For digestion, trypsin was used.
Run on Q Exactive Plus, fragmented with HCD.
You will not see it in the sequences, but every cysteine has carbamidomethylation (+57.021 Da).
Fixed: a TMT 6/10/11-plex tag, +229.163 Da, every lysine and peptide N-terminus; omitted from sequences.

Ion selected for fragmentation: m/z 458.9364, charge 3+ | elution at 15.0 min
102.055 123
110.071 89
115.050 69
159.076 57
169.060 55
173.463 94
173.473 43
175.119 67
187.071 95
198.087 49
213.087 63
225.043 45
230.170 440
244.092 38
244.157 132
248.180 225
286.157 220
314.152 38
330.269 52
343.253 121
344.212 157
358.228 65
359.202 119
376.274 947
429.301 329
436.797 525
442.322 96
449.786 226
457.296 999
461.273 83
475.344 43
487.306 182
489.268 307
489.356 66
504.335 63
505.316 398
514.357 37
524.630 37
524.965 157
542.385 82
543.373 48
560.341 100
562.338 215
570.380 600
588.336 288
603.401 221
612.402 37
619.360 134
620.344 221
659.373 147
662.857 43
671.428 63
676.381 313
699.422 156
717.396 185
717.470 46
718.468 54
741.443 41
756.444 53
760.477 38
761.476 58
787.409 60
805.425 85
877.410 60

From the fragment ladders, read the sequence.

Neutral precursor mass: 1373.787 Da, from m/z 458.9364 at charge 3+.

y ladder as read from the C-terminus, with water plus a proton (19.018) as the base:
y1 376.274: +357.256 = K(+229.16)
y2 505.316: +129.042 = E
y3 562.338: +57.022 = G
y4 619.360: +57.022 = G
y5 676.381: +57.021 = G
y6 805.425: +129.044 = E
MH+ exceeds the last y ion by 569.37, corresponding to an unassigned stretch

b ladder as read from the N-terminus, with a proton (1.007) as the base:
b ion 344.212: +343.205 = perhaps N, or G + G, after taking off the terminal +229.16
b ion 457.296: +113.084 = L/I
b ion 570.380: +113.084 = L/I
b ion 699.422: +129.042 = E
b ion 756.444: +57.022 = G

From these steps alone: {343.205}LLEGGGEK. L stands for leucine or isoleucine, which have the same mass.

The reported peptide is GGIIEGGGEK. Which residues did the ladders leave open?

343.205 = [TMT6plex]-GG (calculated 343.206)
The peptide's calculated mass is 1373.792 Da.

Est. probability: 99%
Peak labels: b3 at 457.296 | y1 at 376.274 | b4 at 570.380 | cleaved tag at 230.170 | y2 at 505.316 | a3 at 429.301 | y5 at 676.381 | y3 at 562.338 | y2-H2O at 487.306 | b2 at 344.212 | b5 at 699.422 | y4 at 619.360 | y2-H2O++ at 244.157 | E immonium at 102.055 | internal EG at 187.071 | y6 at 805.425 | a4 at 542.385 | internal GG at 115.050 | a5 at 671.428 | y6-H2O at 787.409 | internal EG-CO at 159.076 | internal EG-H2O at 169.060 | b6 at 756.444 | internal EGG at 244.092